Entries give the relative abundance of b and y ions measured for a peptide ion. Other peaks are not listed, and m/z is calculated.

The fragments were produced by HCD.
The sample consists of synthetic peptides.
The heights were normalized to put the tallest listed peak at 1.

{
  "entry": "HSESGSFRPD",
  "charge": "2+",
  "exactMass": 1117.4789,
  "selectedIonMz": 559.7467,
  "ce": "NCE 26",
  "peak_list": {"225.098": [0.53, "b2"], "231.098": [0.09, "y2"], "354.141": [0.10, "b3"], "441.173": [0.02, "b4"], "444.702": [0.12, "b8^2"], "621.299": [0.03, "y5"], "678.321": [0.10, "y6"], "765.353": [0.29, "y7"], "888.396": [0.07, "b8"], "894.395": [0.68, "y8"], "981.427": [1.00, "y9"]}
}

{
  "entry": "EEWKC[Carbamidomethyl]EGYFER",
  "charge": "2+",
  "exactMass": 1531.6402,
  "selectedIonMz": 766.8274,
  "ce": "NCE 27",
  "peak_list": {"175.119": [0.16, "y1"], "259.092": [0.14, "b2"], "445.172": [0.07, "b3"], "451.230": [0.11, "y3"], "544.745": [0.21, "y8^2"], "637.785": [0.91, "y9^2"], "671.315": [0.27, "y5"], "733.297": [0.08, "b5"], "800.357": [0.28, "y6"], "862.340": [0.07, "b6"], "960.388": [1.00, "y7"], "1088.483": [0.30, "y8"], "1274.562": [0.14, "y9"]}
}

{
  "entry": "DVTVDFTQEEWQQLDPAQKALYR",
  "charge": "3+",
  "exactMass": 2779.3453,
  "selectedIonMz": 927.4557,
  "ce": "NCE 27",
  "peak_list": {"175.119": [0.05, "y1"], "215.103": [0.31, "b2"], "316.150": [0.71, "b3"], "338.182": [0.04, "y2"], "415.219": [0.04, "b4"], "451.266": [0.04, "y3"], "473.777": [0.14, "y8^2"], "522.303": [0.06, "y4"], "530.246": [0.04, "b5"], "587.833": [0.03, "y10^2"], "650.398": [0.05, "y5"], "715.891": [0.05, "y12^2"], "778.457": [0.04, "y6"], "808.931": [0.09, "y13^2"], "873.452": [0.12, "y14^2"], "937.973": [0.21, "y15^2"], "946.547": [0.48, "y8"], "1002.003": [0.18, "y16^2"], "1052.526": [0.45, "y17^2"], "1061.574": [0.09, "y9"], "1126.061": [0.28, "y18^2"], "1183.574": [1.00, "y19^2"], "1233.108": [0.23, "y20^2"], "1283.632": [0.26, "y21^2"]}
}

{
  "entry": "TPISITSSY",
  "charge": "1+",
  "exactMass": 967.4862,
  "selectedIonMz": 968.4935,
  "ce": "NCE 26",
  "peak_list": {"182.081": [0.03, "y1"], "199.108": [0.13, "b2"], "269.113": [0.10, "y2"], "312.192": [0.40, "b3"], "356.145": [0.11, "y3"], "399.224": [0.93, "b4"], "457.193": [0.20, "y4"], "512.308": [0.95, "b5"], "570.277": [0.11, "y5"], "613.356": [1.00, "b6"], "657.309": [0.30, "y6"], "700.388": [0.30, "b7"], "770.393": [0.04, "y7"], "787.420": [0.26, "b8"], "867.446": [0.15, "y8"]}
}

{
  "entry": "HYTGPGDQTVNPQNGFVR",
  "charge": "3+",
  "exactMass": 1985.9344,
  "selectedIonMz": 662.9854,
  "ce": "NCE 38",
  "peak_list": {"175.119": [0.26, "y1"], "274.187": [0.08, "y2"], "278.629": [0.02, "b5^2"], "301.130": [0.49, "b2"], "307.140": [0.06, "b6^2"], "364.654": [0.14, "b7^2"], "402.177": [0.14, "b3"], "409.219": [0.19, "y7^2"], "421.256": [0.03, "y3"], "459.199": [0.35, "b4"], "478.277": [0.15, "y4"], "479.207": [0.05, "b9^2"], "592.320": [0.34, "y5"], "613.273": [0.23, "b6"], "720.379": [0.20, "y6"], "728.300": [0.31, "b7"], "817.432": [1.00, "y7"], "856.358": [0.16, "b8"], "931.474": [0.64, "y8"], "957.406": [0.08, "b9"], "1030.543": [0.11, "y9"], "1056.474": [0.03, "b10"], "1131.591": [0.04, "y10"], "1170.517": [0.02, "b11"]}
}

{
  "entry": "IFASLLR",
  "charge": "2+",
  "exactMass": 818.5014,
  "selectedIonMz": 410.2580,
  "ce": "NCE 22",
  "peak_list": {"175.119": [0.02, "y1"], "261.160": [0.29, "b2"], "288.203": [0.01, "y2"], "332.197": [0.04, "b3"], "353.716": [0.04, "y6^2"], "401.287": [0.02, "y3"], "488.319": [0.16, "y4"], "559.356": [1.00, "y5"], "706.425": [0.35, "y6"]}
}

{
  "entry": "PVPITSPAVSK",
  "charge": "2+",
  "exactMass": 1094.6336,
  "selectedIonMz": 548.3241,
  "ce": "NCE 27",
  "peak_list": {"147.113": [0.01, "y1"], "197.128": [0.21, "b2"], "234.145": [0.02, "y2"], "294.181": [0.01, "b3"], "333.213": [0.01, "y3"], "401.737": [0.01, "y8^2"], "407.265": [0.01, "b4"], "450.263": [1.00, "y9^2"], "499.798": [0.02, "y10^2"], "501.303": [0.04, "y5"], "508.313": [0.01, "b5"], "588.335": [0.04, "y6"], "595.345": [0.01, "b6"], "689.383": [0.29, "y7"], "802.467": [0.05, "y8"], "862.503": [0.01, "b9"], "899.520": [0.57, "y9"], "998.588": [0.01, "y10"]}
}

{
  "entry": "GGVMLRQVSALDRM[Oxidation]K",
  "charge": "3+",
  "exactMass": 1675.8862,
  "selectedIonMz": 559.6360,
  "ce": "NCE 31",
  "peak_list": {"115.050": [0.03, "b2"], "147.113": [0.16, "y1"], "214.119": [0.28, "b3"], "225.628": [0.10, "y3^2"], "283.142": [0.04, "y4^2"], "339.684": [0.13, "y5^2"], "345.159": [0.06, "b4"], "371.705": [0.12, "b7^2"], "375.202": [0.08, "y6^2"], "418.718": [0.15, "y7^2"], "421.239": [0.07, "b8^2"], "450.249": [0.08, "y3"], "464.755": [0.05, "b9^2"], "468.253": [0.03, "y8^2"], "565.276": [0.25, "y4"], "610.332": [0.18, "y10^2"], "614.344": [0.18, "b6"], "666.874": [0.44, "y11^2"], "678.360": [0.30, "y5"], "692.380": [0.05, "b13^2"], "732.395": [1.00, "y12^2"], "742.403": [0.29, "b7"], "749.397": [0.28, "y6"], "781.929": [0.10, "y13^2"], "836.429": [0.44, "y7"], "841.471": [0.13, "b8"], "928.503": [0.06, "b9"], "935.498": [0.03, "y8"], "999.540": [0.10, "b10"], "1227.651": [0.03, "b12"]}
}

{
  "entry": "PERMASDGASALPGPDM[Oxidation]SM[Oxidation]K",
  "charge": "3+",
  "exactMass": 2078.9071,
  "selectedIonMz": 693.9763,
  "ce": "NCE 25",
  "peak_list": {"147.113": [0.01, "y1"], "394.174": [0.01, "b7^2"], "422.685": [0.01, "b8^2"], "447.688": [0.55, "y8^2"], "458.203": [0.05, "b9^2"], "501.719": [0.14, "b10^2"], "504.230": [0.05, "y9^2"], "514.244": [0.03, "b4"], "537.238": [0.37, "b11^2"], "585.281": [0.03, "b5"], "593.780": [0.19, "b12^2"], "642.306": [0.01, "b13^2"], "672.313": [0.01, "b6"], "740.295": [0.03, "y6"], "787.340": [0.03, "b7"], "797.317": [0.04, "y7"], "844.362": [0.01, "b8"], "894.370": [1.00, "y8"], "915.399": [0.03, "b9"], "1002.431": [0.02, "b10"], "1007.454": [0.02, "y9"], "1073.468": [0.23, "b11"], "1078.491": [0.01, "y10"], "1186.552": [0.22, "b12"]}
}

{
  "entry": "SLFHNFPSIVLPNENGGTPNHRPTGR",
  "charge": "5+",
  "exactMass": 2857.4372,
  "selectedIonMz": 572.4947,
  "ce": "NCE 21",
  "peak_list": {"201.123": [0.02, "b2"], "373.685": [0.01, "b6^2"], "383.867": [0.01, "y11^3"], "421.882": [0.04, "y12^3"], "422.211": [0.05, "b7^2"], "464.896": [0.02, "y13^3"], "465.727": [0.04, "b8^2"], "467.752": [0.07, "y8^2"], "485.251": [0.01, "b4"], "502.910": [0.01, "y14^3"], "518.276": [0.02, "y9^2"], "522.269": [0.08, "b9^2"], "535.261": [1.00, "y15^3"], "546.786": [0.05, "y10^2"], "571.803": [0.17, "b10^2"], "572.956": [0.45, "y16^3"], "575.297": [0.16, "y11^2"], "599.294": [0.01, "b5"], "605.978": [0.10, "y17^3"], "628.345": [0.05, "b11^2"], "632.319": [0.17, "y12^2"], "643.673": [0.03, "y18^3"], "676.872": [0.01, "b12^2"], "696.840": [0.04, "y13^2"], "705.035": [0.02, "y20^3"], "746.362": [0.08, "b6"], "753.861": [0.02, "y14^2"], "798.414": [0.01, "b14^2"], "802.388": [0.12, "y15^2"], "858.930": [0.01, "y16^2"], "908.464": [0.01, "y17^2"], "930.447": [0.06, "b8"], "1043.531": [0.06, "b9"], "1142.599": [0.05, "b10"], "1255.683": [0.02, "b11"]}
}

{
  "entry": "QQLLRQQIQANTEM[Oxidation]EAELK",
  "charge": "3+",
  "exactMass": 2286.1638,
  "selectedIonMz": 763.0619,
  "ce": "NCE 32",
  "peak_list": {"147.113": [0.67, "y1"], "257.124": [0.56, "b2"], "260.197": [0.85, "y2"], "320.200": [0.04, "b5^2"], "370.208": [0.19, "b3"], "384.230": [0.52, "b6^2"], "389.239": [0.25, "y3"], "448.259": [0.39, "b7^2"], "460.277": [0.50, "y4"], "483.726": [0.06, "y8^2"], "504.801": [0.16, "b8^2"], "540.747": [0.07, "y9^2"], "568.830": [0.08, "b9^2"], "589.319": [0.29, "y5"], "604.349": [0.07, "b10^2"], "639.394": [0.35, "b5"], "640.295": [0.06, "y11^2"], "767.452": [0.55, "b6"], "865.397": [0.49, "y7"], "895.511": [0.43, "b7"], "902.947": [0.36, "y15^2"], "959.489": [0.32, "y16^2"], "966.445": [0.63, "y8"], "1008.595": [0.47, "b8"], "1016.031": [0.69, "y17^2"], "1080.488": [0.74, "y9"], "1136.653": [0.13, "b9"], "1151.525": [1.00, "y10"], "1207.691": [0.08, "b10"], "1279.583": [0.35, "y11"]}
}

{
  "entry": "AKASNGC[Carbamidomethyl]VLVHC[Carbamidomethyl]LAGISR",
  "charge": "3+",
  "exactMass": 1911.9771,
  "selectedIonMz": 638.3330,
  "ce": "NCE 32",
  "peak_list": {"175.119": [0.19, "y1"], "200.139": [0.48, "b2"], "262.151": [0.12, "y2"], "271.176": [0.15, "b3"], "358.208": [0.05, "b4"], "432.257": [0.17, "y4"], "457.237": [0.37, "y8^2"], "472.251": [0.04, "b5"], "503.294": [0.26, "y5"], "506.771": [0.04, "y9^2"], "616.378": [0.27, "y6"], "649.311": [0.06, "b12^2"], "692.863": [0.04, "y12^2"], "721.374": [0.30, "y13^2"], "776.408": [0.62, "y7"], "778.395": [0.27, "y14^2"], "788.372": [0.06, "b8"], "821.911": [0.40, "y15^2"], "857.430": [1.00, "y16^2"], "913.467": [0.85, "y8"], "1000.524": [0.12, "b10"], "1012.536": [0.34, "y9"], "1125.620": [0.19, "y10"]}
}

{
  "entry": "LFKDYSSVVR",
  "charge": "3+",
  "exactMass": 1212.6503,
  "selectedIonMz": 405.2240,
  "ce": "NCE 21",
  "peak_list": {"137.597": [0.01, "y2^2"], "175.119": [0.05, "y1"], "187.132": [0.03, "y3^2"], "230.648": [0.06, "y4^2"], "252.644": [0.01, "b4^2"], "261.160": [0.06, "b2"], "274.187": [0.33, "y2"], "334.176": [0.02, "b5^2"], "373.256": [0.29, "y3"], "377.692": [0.06, "b6^2"], "389.255": [0.01, "b3"], "413.209": [0.01, "y7^2"], "421.208": [0.02, "b7^2"], "460.288": [0.54, "y4"], "470.742": [0.01, "b8^2"], "477.256": [0.48, "y8^2"], "504.282": [0.03, "b4"], "547.320": [0.13, "y5"], "550.790": [1.00, "y9^2"], "667.345": [0.05, "b5"], "710.383": [0.05, "y6"], "754.377": [0.04, "b6"], "825.410": [0.18, "y7"], "841.409": [0.04, "b7"], "940.477": [0.01, "b8"], "953.505": [0.01, "y8"]}
}